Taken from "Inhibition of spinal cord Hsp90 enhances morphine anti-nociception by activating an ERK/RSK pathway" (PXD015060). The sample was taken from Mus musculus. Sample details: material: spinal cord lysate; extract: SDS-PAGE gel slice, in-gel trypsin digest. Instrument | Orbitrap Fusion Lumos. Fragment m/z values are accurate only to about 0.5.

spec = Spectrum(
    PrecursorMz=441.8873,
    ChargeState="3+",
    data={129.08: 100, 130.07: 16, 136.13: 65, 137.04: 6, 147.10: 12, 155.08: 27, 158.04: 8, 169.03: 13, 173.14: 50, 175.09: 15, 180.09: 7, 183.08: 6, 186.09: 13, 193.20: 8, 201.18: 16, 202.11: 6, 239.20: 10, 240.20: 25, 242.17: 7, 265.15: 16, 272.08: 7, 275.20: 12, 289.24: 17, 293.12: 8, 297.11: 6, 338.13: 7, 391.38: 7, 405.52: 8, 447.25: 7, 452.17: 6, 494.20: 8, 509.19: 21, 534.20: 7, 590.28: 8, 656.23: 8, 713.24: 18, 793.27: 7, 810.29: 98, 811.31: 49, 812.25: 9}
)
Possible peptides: {"KEQKPK(ac)S(ph)NSR": "55%", "KEQKPK(ac)SNS(ph)R": "40%"}
These differ only in where the modification sits.
Neutral mass: 1322.640 Da
Fragment matches under the best match:
m/z 175.09: y1+
m/z 272.08: y4++
m/z 713.24: y5+
m/z 810.29: y6+
m/z 405.52: y6++
m/z 391.38: b6++
m/z 158.04: y1-NH3+
m/z 793.27: y6-NH3+
m/z 240.20: b2-H2O+
m/z 297.11: b5-H2O++
m/z 811.31: y6+ M+1